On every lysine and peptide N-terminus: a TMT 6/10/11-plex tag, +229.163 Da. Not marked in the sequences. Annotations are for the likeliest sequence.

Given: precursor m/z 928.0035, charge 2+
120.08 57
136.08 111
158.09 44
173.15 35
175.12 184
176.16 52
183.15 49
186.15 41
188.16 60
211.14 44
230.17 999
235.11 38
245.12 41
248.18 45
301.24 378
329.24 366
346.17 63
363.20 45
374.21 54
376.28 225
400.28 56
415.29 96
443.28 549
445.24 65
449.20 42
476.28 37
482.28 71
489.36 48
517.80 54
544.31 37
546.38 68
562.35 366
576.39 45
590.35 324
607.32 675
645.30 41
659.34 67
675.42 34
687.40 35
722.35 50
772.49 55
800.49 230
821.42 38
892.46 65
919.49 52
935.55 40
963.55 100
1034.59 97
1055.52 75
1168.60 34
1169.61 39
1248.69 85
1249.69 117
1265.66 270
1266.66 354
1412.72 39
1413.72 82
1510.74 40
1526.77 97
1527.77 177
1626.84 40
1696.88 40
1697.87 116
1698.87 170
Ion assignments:
175.12,y1
363.20,y3
476.28,y4
607.32,y5
722.35,y6
821.42,y7
892.46,y8
1055.52,y9
1168.60,y10
1265.66,y11
1412.72,y12
1526.77,y13
329.24,b1
443.28,b2
590.35,b3
687.40,b4
800.49,b5
963.55,b6
1034.59,b7
1248.69,b9
158.09,y1-NH3
245.12,y2-NH3
346.17,y3-NH3
301.24,a1
415.29,a2
562.35,a3
772.49,a5
935.55,a6
919.49,precursor-NH3(2+)
183.15,int(PL-CO)
211.14,int(PL)
235.11,int(YA)
374.21,int(PLY)
445.24,int(PLYA)
449.20,int(YAVD)
544.31,int(PLYAV)
659.34,int(PLYAVD)
120.08,Imm-F
136.08,Imm-Y
230.17,intact tag
1169.61,y10+i
1249.69,b9+i
1266.66,y11+i
1527.77,y13+i
Plausible peptides:
1. VNFPLYAVDMLTSR (near certain)
PTMs: only the fixed ones | Chemical formula: C82[13C]4H136N19[15N]O23S | Calculated monoisotopic mass: 1853.9912 Da | Precursor mass error: +0.6 ppm | Explained intensity: 83% | Order not fixed by the main ion series: T12-S13

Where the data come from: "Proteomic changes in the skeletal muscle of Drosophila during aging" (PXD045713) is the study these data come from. Species: Drosophila melanogaster. The sample: run type: fraction series; strain: w1118; material: thorax (skeletal muscle), male; mixed conditions: age 1 week and 8 weeks; fraction: 15. The digesting enzyme was trypsin. Fragmentation by HCD; spectra measured on Orbitrap Fusion.